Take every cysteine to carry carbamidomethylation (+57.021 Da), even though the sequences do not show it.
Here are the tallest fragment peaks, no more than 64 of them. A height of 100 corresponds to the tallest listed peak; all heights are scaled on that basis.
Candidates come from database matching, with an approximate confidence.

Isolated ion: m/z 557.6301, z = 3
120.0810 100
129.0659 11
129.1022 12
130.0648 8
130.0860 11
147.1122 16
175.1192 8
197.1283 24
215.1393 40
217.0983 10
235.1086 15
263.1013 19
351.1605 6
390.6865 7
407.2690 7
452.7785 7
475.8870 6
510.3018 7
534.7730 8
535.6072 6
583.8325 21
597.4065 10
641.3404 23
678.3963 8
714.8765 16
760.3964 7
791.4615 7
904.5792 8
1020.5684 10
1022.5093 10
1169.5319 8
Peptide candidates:
- EIFDFDLIRDFLK - 0.99
Error: -1.8 ppm
Intensity explained: 68%
Bond coverage: 8 of 12
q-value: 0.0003
Source protein: Phosphoglucomutase (ASPBRDRAFT_26569, A0A1L9UWS2)
Position in protein: 192-204
Protein's organism: Aspergillus brasiliensis
Neutral mass: 1669.868 Da
Order not shown by the fragments: E1-I2, R9-D10, F11-L12
Peaks accounted for: 120.0810 = imm(F) | 129.1022 = y_1-H2O | 130.0860 = y_1-NH3 | 147.1122 = y_1 | 215.1393 = a_2 | 235.1086 = internal FD-CO | 263.1013 = internal FD | 407.2690 = y_3 | 452.7785 = y_7^2+ | 510.3018 = y_8^2+ | 583.8325 = y_9^2+ | 641.3404 = y_10^2+ | 678.3963 = y_5 | 714.8765 = y_11^2+ | 904.5792 = y_7

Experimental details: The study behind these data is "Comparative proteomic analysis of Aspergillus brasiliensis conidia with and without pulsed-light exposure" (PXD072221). The sample material stems from Aspergillus brasiliensis CBS 101740. For digestion, trypsin was used. MS instrument: Q Exactive HF.